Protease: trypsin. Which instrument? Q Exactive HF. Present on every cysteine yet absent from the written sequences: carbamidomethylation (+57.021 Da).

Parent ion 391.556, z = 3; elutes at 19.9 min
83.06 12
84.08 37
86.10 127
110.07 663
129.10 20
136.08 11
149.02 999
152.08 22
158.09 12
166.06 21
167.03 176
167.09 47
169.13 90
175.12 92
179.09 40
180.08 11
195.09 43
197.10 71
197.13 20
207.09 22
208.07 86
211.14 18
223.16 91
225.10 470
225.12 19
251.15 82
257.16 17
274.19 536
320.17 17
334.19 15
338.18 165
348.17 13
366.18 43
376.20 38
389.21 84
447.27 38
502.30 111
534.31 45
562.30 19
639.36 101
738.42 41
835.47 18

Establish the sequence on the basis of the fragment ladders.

The uncharged mass of the precursor at m/z 391.556 (3+) is 1171.646 Da.

y ladder, starting at 19.018 for water plus a proton, read from the C-terminus:
y1 175.12: +156.10 = R
y2 274.19: +99.07 = V
y3 389.21: +115.02 = D
y4 502.30: +113.09 = L/I
y5 639.36: +137.06 = H
y6 738.42: +99.06 = V
y7 835.47: +97.05 = P
Gap from the last y ion to MH+: 337.18 = a gap (residues unknown)

We read the b series from the N-terminus, starting from a proton (1.007):
b2 225.10: +224.09 = maybe H + S; order not shown
b3 338.18: +113.08 = L/I
b5 534.31: +196.13 = maybe P + V; order not shown

So far the sequence reads [224.09 Da]LPVHLDVR, with masses in place of the unread parts. L is written for L/I.

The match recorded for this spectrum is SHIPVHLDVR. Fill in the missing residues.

The gap of 224.09 is SH, calculated 224.091.
Peptide mass: 1171.646 Da (calculated).

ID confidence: very strong
Explained peaks:
- 86.10: immonium L/I
- 110.07: immonium H
- 158.09: y(1)-NH3+
- 169.13: int(PV-CO)
- 175.12: y(1)+
- 197.10: a(2)+
- 197.13: int(PV)
- 207.09: b(2)-H2O+
- 211.14: int(IP)
- 223.16: int(HI-CO)
- 225.10: b(2)+
- 251.15: int(HI)
- 257.16: y(2)-NH3+
- 274.19: y(2)+
- 320.17: b(3)-H2O+
- 334.19: int(PVH)
- 338.18: b(3)+
- 366.18: int(HLD)
- 389.21: y(3)+
- 447.27: int(HIPV)
- 502.30: y(4)+
- 534.31: b(5)+
- 639.36: y(5)+
- 738.42: y(6)+
- 835.47: y(7)+